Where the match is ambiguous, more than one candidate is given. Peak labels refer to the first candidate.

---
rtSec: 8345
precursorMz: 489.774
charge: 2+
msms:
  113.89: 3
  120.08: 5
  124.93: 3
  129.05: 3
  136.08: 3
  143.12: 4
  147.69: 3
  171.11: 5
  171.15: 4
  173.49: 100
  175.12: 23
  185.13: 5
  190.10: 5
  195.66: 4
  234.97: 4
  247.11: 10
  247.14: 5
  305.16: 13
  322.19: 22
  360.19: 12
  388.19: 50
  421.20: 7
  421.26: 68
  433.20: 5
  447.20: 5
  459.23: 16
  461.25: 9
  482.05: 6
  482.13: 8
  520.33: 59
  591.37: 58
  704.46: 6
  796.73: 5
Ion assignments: 175.12 is y1 +R, 322.19 is y2 +F, 421.26 is y3 +V, 520.33 is y4 +V, 591.37 is y5 +A, 388.19 is b3 +[-17.0265]-QYL, 459.23 is b4 +A, 305.16 is y2-NH3, 247.11 is a2, 360.19 is a3, 143.12 is internal AV-CO, 171.11 is internal AV, 185.13 is internal LA, 120.08 is imm(F), 136.08 is imm(Y)
Best match: [-17.0265]-QYLAVVFR
Assignment confidence: confident, 99%
Also possible: none close
Modifications: cyclisation to pyroglutamate on the N-terminus | Chemical formula: C48H71N11O11 | Intensity explained: 66% | Bond coverage: 5 of 7 | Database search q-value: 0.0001 | Protein: WD repeat-containing protein 11 (WDR11, Q9BZH6) | Residues: 581-588 | Species: Homo sapiens | Precursor neutral mass: 977.533 Da | Stretches of unproven order: Q1-L3

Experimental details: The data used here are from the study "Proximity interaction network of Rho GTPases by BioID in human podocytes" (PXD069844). The origin of the sample is Homo sapiens. Sample details: material: immortalized podocytes, streptavidin pulldown; treatment: BioID bait Cdc42; genotype: wild type. Proteins were digested with trypsin. The experiment used Orbitrap Fusion as its mass spectrometer.